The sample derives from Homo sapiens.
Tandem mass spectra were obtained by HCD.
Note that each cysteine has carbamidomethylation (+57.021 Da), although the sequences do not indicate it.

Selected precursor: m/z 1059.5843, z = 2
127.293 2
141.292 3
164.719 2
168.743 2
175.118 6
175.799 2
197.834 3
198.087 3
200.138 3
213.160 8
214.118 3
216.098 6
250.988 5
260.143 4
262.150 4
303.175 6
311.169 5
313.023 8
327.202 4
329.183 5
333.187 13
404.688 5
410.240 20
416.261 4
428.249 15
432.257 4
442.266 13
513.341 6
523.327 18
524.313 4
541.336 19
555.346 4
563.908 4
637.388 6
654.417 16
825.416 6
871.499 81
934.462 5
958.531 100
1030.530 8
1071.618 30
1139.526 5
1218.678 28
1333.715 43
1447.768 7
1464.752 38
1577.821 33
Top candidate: IVNTLLMDFLSPTLQVASR [99%]
Calculated mass: 2117.1555 Da; Mass error: -0.7 ppm; Matched intensity: 87%; Bonds covered: 14 of 18; Protein: Bcl-2-like protein 15 (BCL2L15, Q5TBC7); Precursor neutral mass: 2117.154 Da; Residues the ladder does not order: I1-V2, P12-Q15
Peak identities: 175.12 (y1), 262.15 (y2), 333.19 (y3), 432.26 (y4), 871.50 (y8), 958.53 (y9), 1071.62 (y10), 1218.68 (y11), 1333.72 (y12), 1464.75 (y13), 1577.82 (y14), 213.16 (b2), 327.20 (b3), 428.25 (b4), 541.34 (b5), 654.42 (b6), 410.24 (b4-H2O), 523.33 (b5-H2O), 524.31 (b5-NH3), 637.39 (b6-NH3), 1030.53 (b9-NH3), 513.34 (a5), 198.09 (int NT-H2O), 214.12 (int VN), 216.10 (int NT), 311.17 (int NTL-H2O), 329.18 (int NTL), 442.27 (int NTLL)